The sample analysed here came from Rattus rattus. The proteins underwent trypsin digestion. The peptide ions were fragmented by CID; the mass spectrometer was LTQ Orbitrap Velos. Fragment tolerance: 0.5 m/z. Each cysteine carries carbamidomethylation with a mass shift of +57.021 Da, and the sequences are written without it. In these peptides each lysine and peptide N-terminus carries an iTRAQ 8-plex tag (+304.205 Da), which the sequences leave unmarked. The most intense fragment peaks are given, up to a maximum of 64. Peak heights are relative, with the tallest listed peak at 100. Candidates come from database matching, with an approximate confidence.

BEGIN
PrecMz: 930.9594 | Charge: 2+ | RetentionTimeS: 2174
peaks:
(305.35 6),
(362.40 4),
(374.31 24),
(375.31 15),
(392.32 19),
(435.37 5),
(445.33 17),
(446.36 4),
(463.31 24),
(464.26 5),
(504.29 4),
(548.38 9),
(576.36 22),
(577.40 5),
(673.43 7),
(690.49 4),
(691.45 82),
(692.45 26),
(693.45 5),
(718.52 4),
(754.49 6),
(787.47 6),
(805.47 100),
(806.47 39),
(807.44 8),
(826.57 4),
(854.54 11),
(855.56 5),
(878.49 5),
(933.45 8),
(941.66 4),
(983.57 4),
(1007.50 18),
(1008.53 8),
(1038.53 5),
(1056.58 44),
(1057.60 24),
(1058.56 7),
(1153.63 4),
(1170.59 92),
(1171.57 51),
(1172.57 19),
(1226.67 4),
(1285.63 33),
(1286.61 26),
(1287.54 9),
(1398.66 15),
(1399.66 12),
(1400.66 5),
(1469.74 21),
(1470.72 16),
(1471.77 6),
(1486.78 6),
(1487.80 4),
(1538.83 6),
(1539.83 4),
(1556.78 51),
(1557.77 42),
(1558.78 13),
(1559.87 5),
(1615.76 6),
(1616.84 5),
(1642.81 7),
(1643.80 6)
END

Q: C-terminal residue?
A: R, that is, arginine.

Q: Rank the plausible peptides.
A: SAIDYSDSTLEEAR (secure)

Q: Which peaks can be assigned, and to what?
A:
| m/z | ion |
|---|---|
| 504.29 | y4 |
| 718.52 | y6 |
| 805.47 | y7 |
| 1007.50 | y9 |
| 1170.59 | y10 |
| 1285.63 | y11 |
| 1398.66 | y12 |
| 1469.74 | y13 |
| 392.32 | b1 |
| 463.31 | b2 |
| 576.36 | b3 |
| 691.45 | b4 |
| 854.54 | b5 |
| 941.66 | b6 |
| 1056.58 | b7 |
| 1486.78 | b11 |
| 1615.76 | b12 |
| 787.47 | y7-H2O |
| 1153.63 | y10-NH3 |
| 445.33 | b2-H2O |
| 673.43 | b4-H2O |
| 1038.53 | b7-H2O |
| 1226.67 | b9-H2O |
| 435.37 | a2 |
| 548.38 | a3 |
| 826.57 | a5 |
| 464.26 | b2 M+1 |
| 577.40 | b3 M+1 |
| 692.45 | b4 M+1 |
| 806.47 | y7 M+1 |
| 855.56 | b5 M+1 |
| 1008.53 | y9 M+1 |
| 1057.60 | b7 M+1 |
| 1171.57 | y10 M+1 |
| 1286.61 | y11 M+1 |
| 1399.66 | y12 M+1 |
| 1470.72 | y13 M+1 |
| 1487.80 | b11 M+1 |
| 1616.84 | b12 M+1 |

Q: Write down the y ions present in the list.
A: y4, y6, y7, y9, y10, y11, y12 and y13.